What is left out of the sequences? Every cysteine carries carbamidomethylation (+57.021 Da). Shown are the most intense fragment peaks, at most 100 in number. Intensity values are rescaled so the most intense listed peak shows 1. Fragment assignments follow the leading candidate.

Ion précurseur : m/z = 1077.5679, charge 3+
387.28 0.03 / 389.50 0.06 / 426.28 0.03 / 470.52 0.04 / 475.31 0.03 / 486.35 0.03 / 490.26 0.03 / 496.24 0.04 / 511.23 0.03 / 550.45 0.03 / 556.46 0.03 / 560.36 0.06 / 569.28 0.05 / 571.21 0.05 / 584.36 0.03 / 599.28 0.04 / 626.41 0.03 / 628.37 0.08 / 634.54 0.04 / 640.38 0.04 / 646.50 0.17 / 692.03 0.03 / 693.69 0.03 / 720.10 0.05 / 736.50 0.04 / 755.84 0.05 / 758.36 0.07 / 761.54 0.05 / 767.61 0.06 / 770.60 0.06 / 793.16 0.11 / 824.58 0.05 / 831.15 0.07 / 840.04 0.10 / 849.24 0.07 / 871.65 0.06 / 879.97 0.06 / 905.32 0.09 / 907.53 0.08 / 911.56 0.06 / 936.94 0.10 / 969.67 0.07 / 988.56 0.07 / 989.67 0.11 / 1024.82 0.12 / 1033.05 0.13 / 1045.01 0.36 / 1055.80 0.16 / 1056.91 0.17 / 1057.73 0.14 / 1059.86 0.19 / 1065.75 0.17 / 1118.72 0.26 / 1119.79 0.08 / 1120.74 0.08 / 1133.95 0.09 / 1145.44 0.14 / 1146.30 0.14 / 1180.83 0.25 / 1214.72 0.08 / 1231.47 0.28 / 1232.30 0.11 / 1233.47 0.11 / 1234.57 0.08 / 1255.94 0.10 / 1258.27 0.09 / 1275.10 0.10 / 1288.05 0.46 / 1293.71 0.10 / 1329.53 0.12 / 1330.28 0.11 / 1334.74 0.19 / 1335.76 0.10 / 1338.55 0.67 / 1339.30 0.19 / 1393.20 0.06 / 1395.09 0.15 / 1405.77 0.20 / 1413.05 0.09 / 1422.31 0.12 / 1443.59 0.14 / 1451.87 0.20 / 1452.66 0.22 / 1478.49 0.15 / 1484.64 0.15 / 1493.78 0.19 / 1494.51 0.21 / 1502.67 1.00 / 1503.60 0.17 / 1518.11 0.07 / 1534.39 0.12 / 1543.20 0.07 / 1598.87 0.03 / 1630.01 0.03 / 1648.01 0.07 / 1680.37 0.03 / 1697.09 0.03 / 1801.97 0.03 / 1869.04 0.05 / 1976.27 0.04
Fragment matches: y5 (646.50) | y6 +D (761.54) | y8 +DI (989.67) | y9 +E (1118.72) | y11 +TD (1334.74) | y12 +A (1405.77) | y14 +IE (1648.01) | y14++ (824.58) | y17++ +AEK (988.56) | y20++ +IAE (1145.44) | y21++ +A (1180.83) | y22++ +T (1231.47) | y23++ +L (1288.05) | y24++ +T (1338.55) | y25++ +L (1395.09) | y26++ +N (1451.87) | y27++ +T (1502.67) | y28+++ +K (1045.01) | b5 (556.46) | b7 +TL (770.60) | b8 +T (871.65) | b10 +AI (1055.80) | b12 +AE (1255.94) | b16 (1697.09) | b16++ (849.24) | b27++ (1478.49) | b4-NH3 (426.28) | b6-NH3 (640.38) | b16-H2O++ (840.04) | b26-H2O++ (1413.05) | b25+++ or b17-NH3++ (905.32) | y9 M+1 (1119.79) | y11 M+1 (1335.76)
Putative peptide: VKTNLTLTAIAEAEKIEATDEDIDKELEK, probability 0.99
Mods: none
Formula: C139H236N34O53
Monoisotopic mass: 3229.6817 Da
Precursor error: +0.1 ppm
Backbone bonds with an ion: 20 of 28
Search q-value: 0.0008
Neutral mass: 3229.682 Da

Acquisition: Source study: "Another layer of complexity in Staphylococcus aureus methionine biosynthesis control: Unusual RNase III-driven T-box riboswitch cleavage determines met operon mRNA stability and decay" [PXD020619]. The sample under study is from Staphylococcus aureus subsp. aureus str. Newman. Sample conditions: strain: Newman; material: cells; medium: chemically defined medium without methionine; treatment: methionine addition after methionine deprivation; dose: 10 mM methionine. Proteins were subjected to digestion with trypsin. Fragment m/z values are accurate only to about 0.5.